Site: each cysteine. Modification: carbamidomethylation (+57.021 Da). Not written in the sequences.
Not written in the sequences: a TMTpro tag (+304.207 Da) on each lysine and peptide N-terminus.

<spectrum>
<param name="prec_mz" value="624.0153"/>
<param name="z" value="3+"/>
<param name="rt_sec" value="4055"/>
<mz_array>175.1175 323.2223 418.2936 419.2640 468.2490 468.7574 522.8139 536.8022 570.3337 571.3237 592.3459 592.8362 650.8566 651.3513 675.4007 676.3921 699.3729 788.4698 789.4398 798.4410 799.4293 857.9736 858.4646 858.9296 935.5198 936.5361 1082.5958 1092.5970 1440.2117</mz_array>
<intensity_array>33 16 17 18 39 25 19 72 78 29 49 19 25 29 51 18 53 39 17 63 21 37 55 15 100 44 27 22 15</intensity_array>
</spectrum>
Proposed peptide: IQELFHVEPGLQR (0.99)
Modifications: only the fixed ones; Monoisotopic mass: 1869.0433 Da; Error: -10.3 ppm; Matched intensity: 54%; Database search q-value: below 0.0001
Interpreted peaks: 175.1175 is y1 | 418.2936 is b1 | 468.2490 is y8++ | 536.8022 is b6++ | 570.3337 is y5 | 650.8566 is b8++ | 675.4007 is b3 | 699.3729 is y6 | 788.4698 is b4 | 798.4410 is y7 | 935.5198 is y8

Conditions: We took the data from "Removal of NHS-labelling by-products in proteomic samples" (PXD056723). Organisms in this study: Homo sapiens and Bos taurus. Conditions of this sample: strain: Expi293; material: cell line tryptic peptides; treatment: Tris quench. Peptides were produced with trypsin as the protease. Fragmentation by HCD; spectra measured on Orbitrap Ascend.